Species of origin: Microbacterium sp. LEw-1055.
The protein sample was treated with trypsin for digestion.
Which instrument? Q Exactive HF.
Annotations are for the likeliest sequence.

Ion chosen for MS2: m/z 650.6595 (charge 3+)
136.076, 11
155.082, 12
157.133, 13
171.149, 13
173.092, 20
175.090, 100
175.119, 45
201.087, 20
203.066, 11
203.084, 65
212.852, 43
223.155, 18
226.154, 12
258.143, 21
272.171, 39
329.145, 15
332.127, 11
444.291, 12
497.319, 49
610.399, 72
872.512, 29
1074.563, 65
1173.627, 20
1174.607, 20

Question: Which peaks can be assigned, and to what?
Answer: {"173.092": "int AE-28", "175.090": "a2", "175.119": "y1", "201.087": "int AE", "203.066": "int SD", "203.084": "b2", "226.154": "int PK", "258.143": "int TGV", "272.171": "y2", "332.127": "b3", "497.319": "y4", "610.399": "y5", "1074.563": "y9", "1173.627": "y10"}

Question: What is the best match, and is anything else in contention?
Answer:
* MAESTTGVVSDFDLPKPR, high

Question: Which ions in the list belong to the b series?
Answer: b2 and b3.

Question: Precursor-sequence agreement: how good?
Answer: Calc. m/z 650.6594, error +0.1 ppm.

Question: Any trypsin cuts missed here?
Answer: None present.

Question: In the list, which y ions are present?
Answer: y1, y2, y4, y5, y9 and y10.